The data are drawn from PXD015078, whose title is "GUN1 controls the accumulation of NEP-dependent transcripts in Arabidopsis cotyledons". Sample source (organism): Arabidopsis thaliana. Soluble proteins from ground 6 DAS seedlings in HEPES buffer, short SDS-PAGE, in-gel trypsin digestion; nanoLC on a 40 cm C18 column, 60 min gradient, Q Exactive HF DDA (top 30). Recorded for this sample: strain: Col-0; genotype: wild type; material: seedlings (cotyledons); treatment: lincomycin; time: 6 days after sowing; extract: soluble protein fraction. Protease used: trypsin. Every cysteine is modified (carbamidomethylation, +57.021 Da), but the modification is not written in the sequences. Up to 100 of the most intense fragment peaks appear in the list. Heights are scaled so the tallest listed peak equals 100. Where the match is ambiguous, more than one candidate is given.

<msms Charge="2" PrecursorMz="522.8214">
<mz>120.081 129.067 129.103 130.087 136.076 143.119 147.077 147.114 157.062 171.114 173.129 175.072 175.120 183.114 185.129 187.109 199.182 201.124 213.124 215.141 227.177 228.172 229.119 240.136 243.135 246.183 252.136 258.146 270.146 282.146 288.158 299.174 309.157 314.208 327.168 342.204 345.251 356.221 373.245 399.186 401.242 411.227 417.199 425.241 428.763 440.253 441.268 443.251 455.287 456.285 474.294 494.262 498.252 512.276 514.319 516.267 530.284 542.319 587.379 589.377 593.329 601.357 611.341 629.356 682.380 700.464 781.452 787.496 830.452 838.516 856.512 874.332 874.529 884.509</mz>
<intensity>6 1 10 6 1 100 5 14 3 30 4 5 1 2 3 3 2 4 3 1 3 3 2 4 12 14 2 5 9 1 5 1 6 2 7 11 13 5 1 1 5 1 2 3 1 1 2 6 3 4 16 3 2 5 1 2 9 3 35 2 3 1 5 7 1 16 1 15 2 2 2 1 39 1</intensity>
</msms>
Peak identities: 143.119 [a2], 874.529 [y8], 587.379 [y5], 171.114 [b2], 474.294 [y4], 700.464 [y6], 787.496 [y7], 147.114 [y1], 246.183 [y2], 345.251 [y3], 243.135 [int(IE)], 342.204 [int(IEV)], 129.103 [y1-H2O], 270.146 [int(LSS-H2O)], 327.168 [b4-H2O], 130.087 [y1-NH3], 443.251 [int(SIIE)], 356.221 [int(IIE)], 288.158 [int(LSS)], 401.242 [int(LSSI)], 258.146 [b3], 175.072 [int(SS)], 147.077 [int(SS-CO)], 240.136 [b3-H2O], 201.124 [int(LS)], 456.285 [y4-H2O], 173.129 [int(LS-CO)], 455.287 [int(IIEV)], 157.062 [int(SS-H2O)], 227.177 [int(II)], 228.172 [y2-H2O], 229.119 [int(EV)], 856.512 [y8-H2O], 314.208 [int(SII)], 199.182 [int(II-CO)], 183.114 [int(LS-H2O)], 440.253 [b5-H2O], 682.380 [b7-H2O], 781.452 [b8-H2O], 215.141 [int(IE-CO)], 428.763 [y8-H2O++]
Candidate peptides:
1. GLSSIIEVVK (very high, 99%)
Molecular formula: C47H85N11O15 | Monoisotopic mass: 1043.6227 Da | Share of listed intensity explained: 83% | Bonds covered: 8 of 9 | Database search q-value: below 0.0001 | Protein's organism: Arabidopsis thaliana | Precursor neutral mass: 1043.628 Da